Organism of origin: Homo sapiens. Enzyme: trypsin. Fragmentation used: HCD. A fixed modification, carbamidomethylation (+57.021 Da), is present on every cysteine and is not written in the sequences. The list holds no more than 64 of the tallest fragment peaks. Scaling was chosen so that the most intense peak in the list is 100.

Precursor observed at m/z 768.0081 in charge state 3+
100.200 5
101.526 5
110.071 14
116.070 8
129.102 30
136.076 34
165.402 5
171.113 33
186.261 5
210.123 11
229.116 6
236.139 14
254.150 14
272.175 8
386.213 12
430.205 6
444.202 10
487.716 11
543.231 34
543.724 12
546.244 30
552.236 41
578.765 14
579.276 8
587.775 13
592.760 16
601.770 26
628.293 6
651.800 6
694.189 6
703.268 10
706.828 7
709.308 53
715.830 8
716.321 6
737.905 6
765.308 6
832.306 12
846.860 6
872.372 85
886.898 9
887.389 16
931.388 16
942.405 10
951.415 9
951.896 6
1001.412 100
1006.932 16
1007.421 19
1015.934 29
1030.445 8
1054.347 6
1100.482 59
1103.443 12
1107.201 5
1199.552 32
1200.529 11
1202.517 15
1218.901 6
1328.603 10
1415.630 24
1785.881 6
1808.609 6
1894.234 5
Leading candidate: (ac)-TKEEYGHSEVVEYYCNPR
Confidence: secure
PTMs: acetylation on the N-terminus; Molecular formula: C100H144N26O35S; Monoisotopic mass: 2301.0008 Da; Precursor mass error: +0.7 ppm; From protein: Complement factor H (CFH, P08603); Species: Homo sapiens; Observed mass: 2301.002 Da; Order not shown by the fragments: T1-E3, Y5-H7, P17-R18
Peak labels: 110.071 imm H, 116.070 a1, 136.076 imm Y, 229.116 internal EV, 254.150 b2-H2O, 272.175 y2, 386.213 y3, 444.202 b7++, 487.716 b8++, 543.231 b9-H2O++, 543.724 b9-NH3++, 546.244 y4, 552.236 b9++, 592.760 b10-H2O++, 601.770 b10++, 706.828 b12-H2O++, 709.308 y5, 715.830 b12++, 872.372 y6, 886.898 y14++, 887.389 b7, 942.405 y15-H2O++, 951.415 y15++, 1001.412 y7, 1006.932 b16-H2O++, 1007.421 b16-NH3++, 1015.934 b16++, 1100.482 y8, 1103.443 b9, 1199.552 y9, 1202.517 b10, 1328.603 y10, 1415.630 y11